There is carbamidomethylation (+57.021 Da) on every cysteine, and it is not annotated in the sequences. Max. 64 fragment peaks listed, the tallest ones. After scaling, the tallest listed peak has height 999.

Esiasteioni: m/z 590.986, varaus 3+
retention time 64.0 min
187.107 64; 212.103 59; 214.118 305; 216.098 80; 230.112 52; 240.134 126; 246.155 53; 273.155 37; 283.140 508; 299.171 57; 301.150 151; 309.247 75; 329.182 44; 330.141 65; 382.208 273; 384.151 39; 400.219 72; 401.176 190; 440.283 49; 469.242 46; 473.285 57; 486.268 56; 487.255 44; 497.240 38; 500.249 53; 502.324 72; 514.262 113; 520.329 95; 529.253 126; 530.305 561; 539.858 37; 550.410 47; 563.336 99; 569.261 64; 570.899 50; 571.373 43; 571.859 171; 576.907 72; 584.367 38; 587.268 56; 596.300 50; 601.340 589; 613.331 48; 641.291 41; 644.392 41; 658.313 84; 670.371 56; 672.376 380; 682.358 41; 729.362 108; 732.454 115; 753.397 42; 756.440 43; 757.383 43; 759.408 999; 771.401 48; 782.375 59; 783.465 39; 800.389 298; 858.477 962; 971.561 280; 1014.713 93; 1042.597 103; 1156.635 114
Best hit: (carb)-VASVSQNAIVSAAGNIAR (confidence 99%)
Modifications: carbamylation on the N-terminus
Elemental formula: C73H127N25O26
Bonds covered: 14 of 17
Source protein: Nuclear pore complex protein Nup155 (NUP155, O75694)
Residues: 315-332
Neutral mass: 1769.936 Da
Stretches of unproven order: V1-A2, N15-I16, A17-R18
Marked peaks: 246.155: y(2) | 473.285: y(4) | 530.305: y(5) | 601.340: y(6) | 672.376: y(7) | 759.408: y(8) | 858.477: y(9) | 971.561: y(10) | 1042.597: y(11) | 1156.635: y(12) | 214.118: b(2) | 301.150: b(3) | 400.219: b(4) | 487.255: b(5) | 800.389: b(8) | 283.140: b(3)-H2O | 382.208: b(4)-H2O | 469.242: b(5)-H2O | 782.375: b(8)-H2O | 273.155: a(3) | 187.107: SV internal | 212.103: SAA-H2O internal | 216.098: SQ internal | 230.112: SAA internal | 299.171: NAI internal | 329.182: VSAA internal | 330.141: SQN internal | 401.176: SQNA internal

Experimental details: The sample was sourced from Homo sapiens. The sample: strain: BT-474; material: cultured breast cancer cells; extract: full proteome, hydrophilic strong anion exchange fractionation; fraction: 1. Protease for the digest: trypsin. MS/MS fragmentation: HCD.